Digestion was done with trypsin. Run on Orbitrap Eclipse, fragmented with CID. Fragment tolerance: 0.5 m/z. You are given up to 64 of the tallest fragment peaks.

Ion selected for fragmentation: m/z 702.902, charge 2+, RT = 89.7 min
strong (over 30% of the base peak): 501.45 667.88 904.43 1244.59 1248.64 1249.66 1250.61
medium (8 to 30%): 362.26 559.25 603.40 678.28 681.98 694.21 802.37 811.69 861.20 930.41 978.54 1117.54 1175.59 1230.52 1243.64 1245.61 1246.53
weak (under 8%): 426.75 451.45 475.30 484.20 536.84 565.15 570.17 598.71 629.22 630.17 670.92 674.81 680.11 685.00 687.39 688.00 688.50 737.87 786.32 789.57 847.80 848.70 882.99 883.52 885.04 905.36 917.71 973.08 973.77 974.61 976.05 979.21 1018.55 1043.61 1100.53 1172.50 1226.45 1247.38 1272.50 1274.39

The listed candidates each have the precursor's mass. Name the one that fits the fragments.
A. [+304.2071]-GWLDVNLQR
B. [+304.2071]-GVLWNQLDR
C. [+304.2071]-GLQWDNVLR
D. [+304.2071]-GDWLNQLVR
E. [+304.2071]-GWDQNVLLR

C
b and y ions that find a matching peak: 4 for A, 3 for B, 12 for C, 5 for D and 5 for E.

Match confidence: high
Assignments:
mz,ion
501.45,y4+
802.37,y6+
930.41,y7+
1043.61,y8+
362.26,b1+
475.30,b2+
603.40,b3+
789.57,b4+
904.43,b5+
1018.55,b6+
1117.54,b7+
1230.52,b8+
484.20,y4-NH3+
1100.53,b7-NH3+
905.36,b5+ isotope